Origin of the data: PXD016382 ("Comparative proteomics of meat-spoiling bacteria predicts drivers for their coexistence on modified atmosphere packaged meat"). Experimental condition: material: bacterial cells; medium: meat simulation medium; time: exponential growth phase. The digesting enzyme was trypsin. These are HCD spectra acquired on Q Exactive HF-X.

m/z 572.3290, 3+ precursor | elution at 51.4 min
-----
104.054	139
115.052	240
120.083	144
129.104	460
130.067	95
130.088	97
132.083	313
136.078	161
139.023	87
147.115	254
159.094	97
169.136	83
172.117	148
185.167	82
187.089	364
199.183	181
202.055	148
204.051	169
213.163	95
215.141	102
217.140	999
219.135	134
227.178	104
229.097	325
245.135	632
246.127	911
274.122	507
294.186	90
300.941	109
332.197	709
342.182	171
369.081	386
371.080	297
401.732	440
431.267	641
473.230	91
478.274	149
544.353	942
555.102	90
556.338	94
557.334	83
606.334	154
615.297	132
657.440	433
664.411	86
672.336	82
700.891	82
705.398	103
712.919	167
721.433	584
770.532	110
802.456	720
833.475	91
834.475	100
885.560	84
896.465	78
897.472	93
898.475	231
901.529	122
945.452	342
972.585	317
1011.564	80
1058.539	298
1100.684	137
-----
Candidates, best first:
* SWNNLKSDIILVGQK (99%)
Mods: none
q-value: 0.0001
Protein: Peptidoglycan hydrolase (RAK27_15350, A0AAW9KA68)
Protein positions: 444-458
Taxon: Carnobacterium maltaromaticum
Neutral mass: 1713.965 Da
Marked peaks: [(544.353, "y5"), (246.127, "a2"), (332.197, "y3"), (431.267, "y4"), (721.433, "y13²⁺"), (274.122, "b2"), (129.104, "y1-H2O"), (657.440, "y6"), (945.452, "b8"), (229.097, "NN internal"), (972.585, "y9"), (1058.539, "b9"), (147.115, "y1"), (199.183, "II-CO internal"), (342.182, "NNL internal"), (712.919, "y13-NH3²⁺"), (1100.684, "y10"), (615.297, "b5"), (227.178, "II internal"), (130.088, "y1-NH3"), (159.094, "Imm-W"), (213.163, "LV internal"), (473.230, "b8²⁺"), (664.411, "y12²⁺"), (885.560, "y8"), (185.167, "LV-CO internal")]